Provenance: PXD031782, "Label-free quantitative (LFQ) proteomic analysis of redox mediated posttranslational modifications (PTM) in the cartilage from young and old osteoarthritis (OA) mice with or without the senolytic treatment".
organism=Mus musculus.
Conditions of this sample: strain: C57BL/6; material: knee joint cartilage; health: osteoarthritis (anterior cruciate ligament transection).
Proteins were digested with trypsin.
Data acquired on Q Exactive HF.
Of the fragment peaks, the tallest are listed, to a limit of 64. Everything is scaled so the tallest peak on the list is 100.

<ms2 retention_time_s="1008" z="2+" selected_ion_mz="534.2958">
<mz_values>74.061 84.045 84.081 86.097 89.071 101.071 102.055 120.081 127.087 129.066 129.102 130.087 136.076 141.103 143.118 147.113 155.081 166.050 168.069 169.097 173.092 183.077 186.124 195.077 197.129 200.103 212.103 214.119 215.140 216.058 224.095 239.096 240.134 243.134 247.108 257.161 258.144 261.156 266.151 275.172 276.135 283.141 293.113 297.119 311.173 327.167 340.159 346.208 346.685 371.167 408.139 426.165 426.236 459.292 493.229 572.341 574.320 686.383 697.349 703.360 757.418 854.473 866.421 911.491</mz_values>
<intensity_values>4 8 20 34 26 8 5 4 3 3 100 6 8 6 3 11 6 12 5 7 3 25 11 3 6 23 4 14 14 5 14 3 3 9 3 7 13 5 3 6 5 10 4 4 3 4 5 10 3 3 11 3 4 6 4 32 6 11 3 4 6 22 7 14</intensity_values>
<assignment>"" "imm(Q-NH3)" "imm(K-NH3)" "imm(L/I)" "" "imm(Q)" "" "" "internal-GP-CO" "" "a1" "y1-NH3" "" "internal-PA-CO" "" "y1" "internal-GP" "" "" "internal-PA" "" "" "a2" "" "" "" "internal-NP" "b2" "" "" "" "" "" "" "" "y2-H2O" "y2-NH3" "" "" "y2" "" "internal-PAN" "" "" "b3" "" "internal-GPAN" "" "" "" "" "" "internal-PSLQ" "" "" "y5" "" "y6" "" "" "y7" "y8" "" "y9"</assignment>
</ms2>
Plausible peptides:
1. [+57.0215]-VGPANPSLQK (confidence 85%)
Calculated monoisotopic mass: 1066.5771 Da
Precursor error: -0.1 ppm
Share of listed intensity explained: 58%
Bonds covered: 7 of 9
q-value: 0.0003
Source protein: Carbonic anhydrase 1 (Ca1, P13634)
Protein positions: 151-160
Neutral mass: 1066.577 Da